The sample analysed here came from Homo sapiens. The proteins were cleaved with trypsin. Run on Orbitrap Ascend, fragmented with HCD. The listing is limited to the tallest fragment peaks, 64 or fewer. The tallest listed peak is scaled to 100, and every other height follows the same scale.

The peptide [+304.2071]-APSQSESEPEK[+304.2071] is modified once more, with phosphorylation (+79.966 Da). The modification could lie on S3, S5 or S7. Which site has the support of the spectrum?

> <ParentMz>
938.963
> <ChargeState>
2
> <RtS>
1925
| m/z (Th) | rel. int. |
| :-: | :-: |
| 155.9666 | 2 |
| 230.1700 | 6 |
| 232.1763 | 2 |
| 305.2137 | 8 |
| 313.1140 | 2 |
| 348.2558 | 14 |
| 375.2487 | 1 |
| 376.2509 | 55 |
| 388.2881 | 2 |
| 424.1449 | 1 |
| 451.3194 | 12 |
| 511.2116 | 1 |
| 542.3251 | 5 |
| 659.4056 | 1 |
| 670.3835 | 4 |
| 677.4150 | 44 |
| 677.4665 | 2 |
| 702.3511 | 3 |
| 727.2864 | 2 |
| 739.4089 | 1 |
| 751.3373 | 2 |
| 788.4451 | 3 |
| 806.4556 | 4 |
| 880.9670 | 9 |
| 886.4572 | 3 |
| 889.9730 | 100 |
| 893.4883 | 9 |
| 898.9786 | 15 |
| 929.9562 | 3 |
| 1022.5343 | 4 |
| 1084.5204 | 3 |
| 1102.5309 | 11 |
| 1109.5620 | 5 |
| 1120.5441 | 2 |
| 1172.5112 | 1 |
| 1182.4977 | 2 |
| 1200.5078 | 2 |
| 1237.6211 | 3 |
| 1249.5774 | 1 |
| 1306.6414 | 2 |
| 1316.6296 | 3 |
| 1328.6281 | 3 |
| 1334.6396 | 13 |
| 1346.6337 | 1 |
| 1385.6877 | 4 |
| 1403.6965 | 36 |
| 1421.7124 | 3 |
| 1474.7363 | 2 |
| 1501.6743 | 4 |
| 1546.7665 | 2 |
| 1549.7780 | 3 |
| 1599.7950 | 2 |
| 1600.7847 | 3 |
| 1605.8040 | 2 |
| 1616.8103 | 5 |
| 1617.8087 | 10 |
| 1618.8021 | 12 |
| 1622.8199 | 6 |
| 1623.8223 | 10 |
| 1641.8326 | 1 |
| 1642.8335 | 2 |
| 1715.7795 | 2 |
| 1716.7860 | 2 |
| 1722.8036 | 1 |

What is seen for y7 at 1109.5620 and y8 at 1237.6211 fits S3 and does not fit S5. The modification must be on S3, not on S7, to fit y5 at 893.4883, y6 at 1022.5343 and y7 at 1109.5620. So it is S3: [+304.2071]-APS[+79.9663]QSESEPEK[+304.2071].

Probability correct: 99%
Assignments: {"cleaved tag": 305.21, "a1": 348.26, "b1": 376.25, "y1": 451.32, "b3-H3PO4": 542.33, "y3-H2O": 659.41, "b4-H3PO4": 670.38, "y3": 677.42, "y10-H3PO4 2+": 702.35, "y10 2+": 751.34, "y4-H2O": 788.45, "y4": 806.46, "b6-H3PO4": 886.46, "prec-H3PO4 2+": 889.97, "y5": 893.49, "prec-H2O 2+": 929.96, "y6": 1022.53, "b8-H3PO4": 1102.53, "y7": 1109.56, "a8": 1172.51, "b8-H2O": 1182.50, "b8": 1200.51, "y8": 1237.62, "y9-H3PO4": 1306.64, "b10-H3PO4": 1328.63, "y10-H3PO4": 1403.70, "y10": 1501.67}